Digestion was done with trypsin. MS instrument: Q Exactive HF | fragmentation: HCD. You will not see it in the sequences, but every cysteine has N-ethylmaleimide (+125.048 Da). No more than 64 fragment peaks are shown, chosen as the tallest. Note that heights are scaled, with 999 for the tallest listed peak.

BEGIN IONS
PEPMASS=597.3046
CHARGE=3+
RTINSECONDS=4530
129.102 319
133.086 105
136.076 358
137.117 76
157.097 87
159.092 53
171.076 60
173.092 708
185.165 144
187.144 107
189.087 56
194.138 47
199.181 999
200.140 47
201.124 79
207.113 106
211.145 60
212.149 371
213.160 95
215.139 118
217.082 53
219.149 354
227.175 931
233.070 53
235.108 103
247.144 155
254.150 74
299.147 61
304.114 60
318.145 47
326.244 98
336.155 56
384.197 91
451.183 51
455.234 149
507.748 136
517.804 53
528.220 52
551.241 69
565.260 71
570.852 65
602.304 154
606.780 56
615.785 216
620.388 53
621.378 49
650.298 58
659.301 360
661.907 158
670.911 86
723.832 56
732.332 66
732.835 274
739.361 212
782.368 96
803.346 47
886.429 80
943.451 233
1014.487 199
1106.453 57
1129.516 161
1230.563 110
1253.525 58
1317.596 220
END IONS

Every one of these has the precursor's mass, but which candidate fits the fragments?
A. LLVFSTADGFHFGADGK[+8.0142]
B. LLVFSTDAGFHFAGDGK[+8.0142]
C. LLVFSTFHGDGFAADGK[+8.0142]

B, which is LLVFSTDAGFHFAGDGK[+8.0142].

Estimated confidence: secure
Matched peaks:
137.117 → y1-H2O
171.076 → int(ST-H2O)
185.165 → int(LV-CO)
189.087 → int(ST)
194.138 → y2-H2O
199.181 → a2
207.113 → int(FS-CO)
212.149 → y2
213.160 → int(LV)
217.082 → int(TD)
219.149 → int(VF-CO)
227.175 → b2
235.108 → int(FS)
247.144 → int(VF)
304.114 → int(STD)
318.145 → int(FST-H2O)
326.244 → b3
336.155 → int(FST)
384.197 → y4
451.183 → int(FSTD)
455.234 → y5
507.748 → y10^2+
565.260 → y11^2+
602.304 → y6
606.780 → y12-H2O^2+
615.785 → y12^2+
650.298 → y13-H2O^2+
659.301 → y13^2+
723.832 → y14-H2O^2+
732.835 → y14^2+
739.361 → y7
782.368 → y15^2+
886.429 → y8
943.451 → y9
1014.487 → y10
1129.516 → y11
1230.563 → y12
1317.596 → y13